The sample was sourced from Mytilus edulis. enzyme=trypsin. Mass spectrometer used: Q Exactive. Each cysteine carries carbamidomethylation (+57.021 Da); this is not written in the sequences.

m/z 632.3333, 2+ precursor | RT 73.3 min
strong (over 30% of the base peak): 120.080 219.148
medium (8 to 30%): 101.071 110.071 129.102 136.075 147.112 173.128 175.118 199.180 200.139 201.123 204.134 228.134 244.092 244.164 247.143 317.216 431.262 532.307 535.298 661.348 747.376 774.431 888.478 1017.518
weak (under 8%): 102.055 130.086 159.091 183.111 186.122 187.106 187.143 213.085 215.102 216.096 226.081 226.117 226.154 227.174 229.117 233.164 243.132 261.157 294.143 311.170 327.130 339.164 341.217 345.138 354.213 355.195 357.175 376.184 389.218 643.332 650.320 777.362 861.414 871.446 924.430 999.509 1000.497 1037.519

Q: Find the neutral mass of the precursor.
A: In daltons, 1262.652, from (m/z − 1.00728) × 2.

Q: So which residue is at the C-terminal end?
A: K = lysine.

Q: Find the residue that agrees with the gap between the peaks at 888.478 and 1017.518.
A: A residue mass of 129.043, that of glutamate (E), matches the observed gap of 129.040.

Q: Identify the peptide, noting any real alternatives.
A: FVENIETNLGK, probability 0.99

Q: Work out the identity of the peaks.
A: 147.11 is y1, 204.13 is y2, 317.22 is y3, 431.26 is y4, 532.31 is y5, 661.35 is y6, 774.43 is y7, 888.48 is y8, 1017.52 is y9, 247.14 is b2, 376.18 is b3, 129.10 is y1-H2O, 130.09 is y1-NH3, 186.12 is y2-H2O, 187.11 is y2-NH3, 643.33 is y6-H2O, 871.45 is y8-NH3, 999.51 is y9-H2O, 1000.50 is y9-NH3, 219.15 is a2, 200.14 is int(NI-CO), 201.12 is int(VE-CO), 216.10 is int(TN), 226.08 is int(EN-H2O), 228.13 is int(NI), 229.12 is int(VE), 243.13 is int(IE), 244.09 is int(EN), 327.13 is int(ETN-H2O), 339.16 is int(ENI-H2O), 345.14 is int(ETN), 357.18 is int(ENI), 102.06 is imm E, 120.08 is imm F

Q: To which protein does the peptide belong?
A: Uncharacterized protein (MEDL_51716, A0A8S3UA66), residues 32 to 42.

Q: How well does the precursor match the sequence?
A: The m/z calculates to 632.3326, so the error is +1.1 ppm.

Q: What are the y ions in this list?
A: y1, y2, y3, y4, y5, y6, y7, y8 and y9.

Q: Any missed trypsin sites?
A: It has none.